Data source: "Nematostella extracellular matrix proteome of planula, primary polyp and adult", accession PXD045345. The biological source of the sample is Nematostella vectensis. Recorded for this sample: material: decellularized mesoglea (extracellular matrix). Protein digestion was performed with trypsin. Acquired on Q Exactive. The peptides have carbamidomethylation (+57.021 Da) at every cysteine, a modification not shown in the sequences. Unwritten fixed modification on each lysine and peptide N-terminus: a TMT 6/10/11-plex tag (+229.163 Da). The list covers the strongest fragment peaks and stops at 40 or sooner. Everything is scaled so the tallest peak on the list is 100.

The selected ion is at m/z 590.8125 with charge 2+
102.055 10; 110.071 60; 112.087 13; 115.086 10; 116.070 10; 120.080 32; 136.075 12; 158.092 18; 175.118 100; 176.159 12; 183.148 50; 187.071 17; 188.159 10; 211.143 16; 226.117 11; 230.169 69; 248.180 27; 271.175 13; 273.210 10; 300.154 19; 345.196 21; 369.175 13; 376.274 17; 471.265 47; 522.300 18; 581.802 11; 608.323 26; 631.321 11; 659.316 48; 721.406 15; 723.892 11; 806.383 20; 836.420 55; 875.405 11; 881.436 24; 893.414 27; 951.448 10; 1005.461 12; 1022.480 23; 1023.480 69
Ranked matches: {"DGAGEFSLR": "99%"}
Mods: only the fixed ones; Chemical formula: C48[13C]4H82N13[15N]O17; Calculated mass: 1179.6087 Da; Intensity explained: 47%; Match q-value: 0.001; Organism: Nematostella vectensis; Stretches of unproven order: G2-E5
Fragment assignments: y1 = 175.118, tag ion = 230.169, y8 = 836.420, b5 = 659.316, F immonium = 120.080, b7 = 893.414, b1 = 345.196, b6 = 806.383, y1-NH3 = 158.092, y4 = 522.300, y2-NH3 = 271.175, R-NH3 immonium = 112.087, precursor-H2O 2+ = 581.802, a5 = 631.321, b7-H2O = 875.405, E immonium = 102.055